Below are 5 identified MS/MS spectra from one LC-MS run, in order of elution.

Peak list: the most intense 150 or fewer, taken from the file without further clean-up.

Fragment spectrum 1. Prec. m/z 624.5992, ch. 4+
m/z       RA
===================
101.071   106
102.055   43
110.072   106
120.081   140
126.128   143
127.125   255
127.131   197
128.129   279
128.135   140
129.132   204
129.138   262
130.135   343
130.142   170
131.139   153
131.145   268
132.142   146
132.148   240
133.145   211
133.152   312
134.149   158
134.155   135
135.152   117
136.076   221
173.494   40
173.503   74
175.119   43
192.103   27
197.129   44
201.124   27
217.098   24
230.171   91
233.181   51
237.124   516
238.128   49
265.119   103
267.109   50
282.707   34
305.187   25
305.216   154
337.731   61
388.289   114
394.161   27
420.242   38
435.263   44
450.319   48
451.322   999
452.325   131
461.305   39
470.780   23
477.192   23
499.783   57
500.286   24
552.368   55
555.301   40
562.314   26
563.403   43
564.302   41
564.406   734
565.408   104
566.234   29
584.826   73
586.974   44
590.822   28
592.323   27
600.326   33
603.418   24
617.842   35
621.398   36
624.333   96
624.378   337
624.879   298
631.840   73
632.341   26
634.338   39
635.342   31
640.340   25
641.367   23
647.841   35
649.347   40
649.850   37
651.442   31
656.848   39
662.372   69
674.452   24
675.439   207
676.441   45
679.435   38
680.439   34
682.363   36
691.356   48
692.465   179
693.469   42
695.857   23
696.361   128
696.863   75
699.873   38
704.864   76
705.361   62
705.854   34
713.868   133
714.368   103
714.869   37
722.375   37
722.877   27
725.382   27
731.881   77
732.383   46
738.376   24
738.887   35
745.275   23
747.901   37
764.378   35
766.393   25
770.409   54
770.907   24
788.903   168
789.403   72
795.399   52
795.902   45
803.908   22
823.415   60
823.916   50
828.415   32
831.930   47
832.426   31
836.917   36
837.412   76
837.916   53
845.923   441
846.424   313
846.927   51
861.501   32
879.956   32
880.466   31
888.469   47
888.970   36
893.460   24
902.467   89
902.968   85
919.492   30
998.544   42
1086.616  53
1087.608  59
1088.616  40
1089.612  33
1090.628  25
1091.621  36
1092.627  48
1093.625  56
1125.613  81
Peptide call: TYEEGLK(tmtpro)HEANNLQLK(tmtpro) (0.99)
Assigned peaks: y1 at 451.322 | y2 at 564.406 | a2 at 237.124 | b12++ at 845.923 | reporter ion at 130.135 | b12++ M+1 at 846.424 | reporter ion at 133.152 | reporter ion at 128.129 | reporter ion at 131.145 | reporter ion at 129.138 | reporter ion at 127.125 | reporter ion at 132.148 | imm. Y at 136.076 | reporter ion at 133.145 | y3-NH3 at 675.439 | reporter ion at 129.132 | reporter ion at 127.131 | y3 at 692.465 | reporter ion at 130.142 | b11++ at 788.903 | reporter ion at 134.149 | cleaved tag at 305.216 | reporter ion at 131.139 | reporter ion at 132.142 | reporter ion at 126.128 | reporter ion at 128.135 | reporter ion at 134.155 | y1 M+1 at 452.325 | b9++ at 696.361 | reporter ion at 135.152 | imm. Q at 101.071 | imm. H at 110.072 | y2 M+1 at 565.408 | b2 at 265.119 | b13++ at 902.467 | b13++ M+1 at 902.968 | b7 at 1125.613 | b10++ at 731.881 | b12-NH3++ at 837.412 | b9++ M+1 at 696.863 | b8++ at 631.840 | b11++ M+1 at 789.403 | b12-NH3++ M+1 at 837.916 | b12++ M+2 at 846.927 | internal-HE at 267.109 | a2 M+1 at 238.128 | b10++ M+1 at 732.383 | y3-NH3 M+1 at 676.441 | imm. E at 102.055 | y3 M+1 at 693.469 | b12-H2O++ at 836.917 | b15+++ at 682.363 | y2++ at 282.707 | b3 at 394.161 | b8++ M+1 at 632.341 | b13-H2O++ at 893.460 | internal-GLK(tmtpro) at 603.418 | y3-H2O at 674.452

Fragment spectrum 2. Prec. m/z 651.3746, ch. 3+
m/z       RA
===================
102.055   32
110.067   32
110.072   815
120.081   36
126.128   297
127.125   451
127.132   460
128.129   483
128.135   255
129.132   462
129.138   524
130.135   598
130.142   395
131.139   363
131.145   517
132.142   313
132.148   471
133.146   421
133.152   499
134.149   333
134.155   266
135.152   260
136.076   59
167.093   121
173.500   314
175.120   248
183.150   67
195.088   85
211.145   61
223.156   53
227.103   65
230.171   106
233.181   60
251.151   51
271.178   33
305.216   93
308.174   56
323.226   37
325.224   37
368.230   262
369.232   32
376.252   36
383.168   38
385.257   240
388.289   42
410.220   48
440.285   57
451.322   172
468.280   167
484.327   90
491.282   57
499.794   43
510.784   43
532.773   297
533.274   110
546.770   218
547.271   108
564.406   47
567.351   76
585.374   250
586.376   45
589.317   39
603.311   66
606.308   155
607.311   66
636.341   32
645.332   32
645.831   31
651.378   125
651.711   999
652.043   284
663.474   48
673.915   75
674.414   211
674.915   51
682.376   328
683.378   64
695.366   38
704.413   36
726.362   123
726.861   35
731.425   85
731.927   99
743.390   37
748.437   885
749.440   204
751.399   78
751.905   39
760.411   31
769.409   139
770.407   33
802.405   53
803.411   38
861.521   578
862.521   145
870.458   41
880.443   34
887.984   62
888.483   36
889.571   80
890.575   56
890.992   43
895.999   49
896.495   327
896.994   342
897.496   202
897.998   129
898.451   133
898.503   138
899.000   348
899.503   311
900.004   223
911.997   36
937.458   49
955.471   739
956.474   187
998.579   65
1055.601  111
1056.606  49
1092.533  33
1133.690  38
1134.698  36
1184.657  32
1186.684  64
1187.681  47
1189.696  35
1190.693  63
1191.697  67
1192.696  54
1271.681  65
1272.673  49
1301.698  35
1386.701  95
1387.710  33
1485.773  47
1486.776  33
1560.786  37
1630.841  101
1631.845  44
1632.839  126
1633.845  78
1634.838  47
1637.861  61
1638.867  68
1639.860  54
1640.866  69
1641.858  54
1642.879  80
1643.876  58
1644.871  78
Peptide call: (tmtpro)-ADDGRPFPQ(deam)VIK(tmtpro) (0.85) or anything else (0.15)
Assigned peaks: reporter ion at 130.135 | reporter ion at 129.138 | reporter ion at 131.145 | reporter ion at 133.152 | reporter ion at 128.129 | reporter ion at 132.148 | reporter ion at 129.132 | reporter ion at 127.132 | reporter ion at 127.125 | reporter ion at 133.146 | reporter ion at 130.142 | reporter ion at 131.139 | reporter ion at 134.149 | reporter ion at 132.142 | reporter ion at 126.128 | reporter ion at 134.155 | reporter ion at 135.152 | reporter ion at 128.135 | y1 at 451.322 | b3 at 606.308 | precursor+++ at 651.378 | y10++ M+1 at 731.927 | cleaved tag at 305.216 | y10++ at 731.425 | y5 at 889.571 | b11++ at 751.399 | y7++ at 567.351 | y9++ at 673.915 | b3 M+1 at 607.311 | b2 at 491.282 | y5 M+1 at 890.575 | b5-NH3 at 802.405 | b5++ at 410.220 | y3 at 663.474 | y2 at 564.406 | b11++ M+1 at 751.905 | b5-NH3 M+1 at 803.411 | y7 at 1133.690 | imm. F at 120.081 | y7 M+1 at 1134.698 | b1 at 376.252 | b9++ at 645.332 | b9++ M+1 at 645.831

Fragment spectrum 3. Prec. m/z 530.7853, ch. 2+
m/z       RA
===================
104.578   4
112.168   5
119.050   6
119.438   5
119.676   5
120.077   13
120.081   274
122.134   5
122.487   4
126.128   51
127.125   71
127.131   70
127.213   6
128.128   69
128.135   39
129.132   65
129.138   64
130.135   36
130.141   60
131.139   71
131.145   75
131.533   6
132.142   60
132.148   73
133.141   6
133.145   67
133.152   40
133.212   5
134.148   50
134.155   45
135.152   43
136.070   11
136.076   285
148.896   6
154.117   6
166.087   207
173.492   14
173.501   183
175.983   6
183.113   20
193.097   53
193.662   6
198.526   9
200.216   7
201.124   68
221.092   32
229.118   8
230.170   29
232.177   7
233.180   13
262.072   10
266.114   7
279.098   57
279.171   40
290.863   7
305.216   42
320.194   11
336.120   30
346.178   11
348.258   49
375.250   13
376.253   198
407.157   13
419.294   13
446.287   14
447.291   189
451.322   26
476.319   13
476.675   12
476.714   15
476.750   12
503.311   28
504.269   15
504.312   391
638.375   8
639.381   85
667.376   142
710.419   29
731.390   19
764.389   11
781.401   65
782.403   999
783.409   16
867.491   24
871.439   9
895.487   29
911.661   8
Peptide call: (tmtpro)-AAGYDLF (0.98)
Assigned peaks: b5 at 782.403 | b3 at 504.312 | imm. Y at 136.076 | imm. F at 120.081 | y1 at 166.087 | b1 at 376.253 | b2 at 447.291 | b4 at 667.376 | a4 at 639.381 | reporter ion at 131.145 | reporter ion at 132.148 | reporter ion at 127.125 | reporter ion at 131.139 | reporter ion at 127.131 | reporter ion at 128.128 | internal-DL-CO at 201.124 | reporter ion at 133.145 | reporter ion at 129.132 | reporter ion at 129.138 | reporter ion at 132.142 | reporter ion at 130.141 | internal-YD at 279.098 | internal-GY-CO at 193.097 | reporter ion at 126.128 | reporter ion at 134.148 | a1 at 348.258 | reporter ion at 134.155 | reporter ion at 135.152 | cleaved tag at 305.216 | reporter ion at 133.152 | y2 at 279.171 | reporter ion at 128.135 | reporter ion at 130.135 | internal-GY at 221.092 | internal-GYD at 336.120 | b6 at 895.487 | a6 at 867.491 | b5 M+1 at 783.409 | internal-AGYD at 407.157 | a2 at 419.294 | a3 at 476.319 | b5-H2O at 764.389 | internal-DL at 229.118 | reporter ion at 133.141

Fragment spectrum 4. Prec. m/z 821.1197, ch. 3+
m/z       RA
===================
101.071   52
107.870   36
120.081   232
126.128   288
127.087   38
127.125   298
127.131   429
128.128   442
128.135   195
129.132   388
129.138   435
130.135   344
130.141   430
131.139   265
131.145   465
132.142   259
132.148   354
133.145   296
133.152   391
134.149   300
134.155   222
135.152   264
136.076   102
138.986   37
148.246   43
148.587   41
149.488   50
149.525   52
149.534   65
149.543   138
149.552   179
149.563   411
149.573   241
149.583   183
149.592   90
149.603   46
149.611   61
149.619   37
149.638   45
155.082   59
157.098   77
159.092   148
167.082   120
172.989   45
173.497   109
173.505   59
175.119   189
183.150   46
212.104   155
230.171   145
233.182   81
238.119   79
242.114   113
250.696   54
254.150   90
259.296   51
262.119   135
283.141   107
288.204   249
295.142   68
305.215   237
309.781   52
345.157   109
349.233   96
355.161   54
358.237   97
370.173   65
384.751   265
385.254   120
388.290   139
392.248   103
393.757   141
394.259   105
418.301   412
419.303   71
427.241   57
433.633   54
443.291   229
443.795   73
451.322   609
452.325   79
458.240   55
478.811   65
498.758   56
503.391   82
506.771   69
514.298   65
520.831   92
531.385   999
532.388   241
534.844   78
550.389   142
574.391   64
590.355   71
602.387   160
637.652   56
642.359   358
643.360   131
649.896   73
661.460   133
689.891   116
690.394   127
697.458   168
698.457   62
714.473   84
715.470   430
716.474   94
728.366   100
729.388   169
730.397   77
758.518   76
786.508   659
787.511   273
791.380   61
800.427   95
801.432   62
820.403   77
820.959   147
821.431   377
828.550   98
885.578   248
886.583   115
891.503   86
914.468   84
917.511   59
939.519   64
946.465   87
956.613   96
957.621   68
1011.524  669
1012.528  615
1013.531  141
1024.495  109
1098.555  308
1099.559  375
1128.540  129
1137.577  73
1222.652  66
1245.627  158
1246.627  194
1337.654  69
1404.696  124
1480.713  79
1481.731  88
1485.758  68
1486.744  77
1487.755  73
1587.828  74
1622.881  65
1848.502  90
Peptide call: (tmtpro)-LIPSAVATGTFSPNASPGAEIR as its M+1 isotope (0.99)
Assigned peaks: b2 at 531.385 | y10 at 1011.524 | b5 at 786.508 | y10 M+1 at 1012.528 | reporter ion at 131.145 | reporter ion at 128.128 | reporter ion at 129.138 | reporter ion at 130.141 | b4 at 715.470 | reporter ion at 127.131 | b1 at 418.301 | reporter ion at 133.152 | reporter ion at 129.132 | y11 M+1 at 1099.559 | y6 at 642.359 | reporter ion at 132.148 | reporter ion at 130.135 | y11 at 1098.555 | reporter ion at 134.149 | reporter ion at 127.125 | reporter ion at 133.145 | reporter ion at 126.128 | b5 M+1 at 787.511 | reporter ion at 131.139 | reporter ion at 135.152 | reporter ion at 132.142 | y2 at 288.204 | b6 at 885.578 | b2 M+1 at 532.388 | cleaved tag at 305.215 | imm. F at 120.081 | reporter ion at 134.155 | reporter ion at 128.135 | y12 M+1 at 1246.627 | y1 at 175.119 | y7 at 729.388 | b4-H2O at 697.458 | y12 at 1245.627 | y10 M+2 at 1013.531 | y6 M+1 at 643.360 | b6 M+1 at 886.583 | internal-SPG at 242.114 | internal-PNA at 283.141 | b7 at 956.613 | y8 at 800.427 | b4 M+1 at 716.474 | y9 at 914.468 | a2 at 503.391 | y7 M+1 at 730.397 | y15-H2O at 1486.744 | y15-H2O M+1 at 1487.755 | b1 M+1 at 419.303 | b7 M+1 at 957.621 | internal-SPNA at 370.173 | y8 M+1 at 801.432 | b4-H2O M+1 at 698.457 | internal-PGAE at 355.161

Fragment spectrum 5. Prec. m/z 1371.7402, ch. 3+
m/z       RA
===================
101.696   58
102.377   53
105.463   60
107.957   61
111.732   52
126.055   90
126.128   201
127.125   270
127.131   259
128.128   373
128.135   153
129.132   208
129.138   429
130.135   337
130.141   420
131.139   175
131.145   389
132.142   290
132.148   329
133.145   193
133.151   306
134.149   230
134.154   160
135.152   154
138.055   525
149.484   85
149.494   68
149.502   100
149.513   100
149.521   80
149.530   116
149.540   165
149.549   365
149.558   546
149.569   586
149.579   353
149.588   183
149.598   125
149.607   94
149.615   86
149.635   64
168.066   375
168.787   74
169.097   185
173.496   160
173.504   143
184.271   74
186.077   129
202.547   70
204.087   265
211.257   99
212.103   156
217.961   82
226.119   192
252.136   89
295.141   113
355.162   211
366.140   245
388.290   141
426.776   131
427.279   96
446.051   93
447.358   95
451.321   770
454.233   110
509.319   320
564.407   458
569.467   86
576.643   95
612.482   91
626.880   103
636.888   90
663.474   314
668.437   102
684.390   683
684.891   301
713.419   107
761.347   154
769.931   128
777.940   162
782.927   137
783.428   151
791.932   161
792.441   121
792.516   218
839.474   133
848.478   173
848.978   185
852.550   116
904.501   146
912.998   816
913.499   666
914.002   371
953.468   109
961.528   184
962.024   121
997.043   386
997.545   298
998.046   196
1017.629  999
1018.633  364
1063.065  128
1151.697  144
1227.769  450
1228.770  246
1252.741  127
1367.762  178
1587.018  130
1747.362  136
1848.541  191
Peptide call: (tmtpro)-K(tmtpro)DEGLTN(deam)GGTLEPAMPNTYGVEPLPQEVLK(tmtpro) as its M+2 isotope (0.90)
Assigned peaks: y6 at 1017.629 | b12++ at 912.998 | y1 at 451.321 | b7++ at 684.390 | b12++ M+1 at 913.499 | y2 at 564.407 | y8 at 1227.769 | reporter ion at 129.138 | reporter ion at 130.141 | reporter ion at 131.145 | b14++ at 997.043 | reporter ion at 128.128 | b12++ M+2 at 914.002 | y6 M+1 at 1018.633 | reporter ion at 130.135 | reporter ion at 132.148 | y6++ at 509.319 | y3 at 663.474 | reporter ion at 133.151 | b7++ M+1 at 684.891 | b14++ M+1 at 997.545 | reporter ion at 132.142 | reporter ion at 127.125 | reporter ion at 127.131 | y8 M+1 at 1228.770 | reporter ion at 134.149 | y4 at 792.516 | internal-PQE at 355.162 | reporter ion at 129.132 | reporter ion at 126.128 | b14++ M+2 at 998.046 | reporter ion at 133.145 | internal-PQ at 226.119 | internal-PA at 169.097 | b11++ M+1 at 848.978 | b13++ at 961.528 | b7 at 1367.762 | reporter ion at 131.139 | b11++ at 848.478 | b10++ at 791.932 | reporter ion at 134.154 | internal-PN at 212.103 | reporter ion at 135.152 | reporter ion at 128.135 | b10-NH3++ at 783.428 | b5 at 1151.697 | b10-H2O++ at 782.927 | b11-H2O++ at 839.474 | b2++ at 426.776 | b6 at 1252.741 | b10++ M+1 at 792.441 | b13++ M+1 at 962.024 | b2 at 852.550 | internal-PQEV at 454.233 | b6++ at 626.880 | b2++ M+1 at 427.279

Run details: The sample derives from Mus musculus. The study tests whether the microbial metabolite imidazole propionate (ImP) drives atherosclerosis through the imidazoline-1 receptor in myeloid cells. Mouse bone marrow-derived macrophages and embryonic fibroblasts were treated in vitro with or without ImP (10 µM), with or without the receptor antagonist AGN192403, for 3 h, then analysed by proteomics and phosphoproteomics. The enzyme used for digestion was trypsin. Instrument: Orbitrap Fusion (fragmentation by HCD).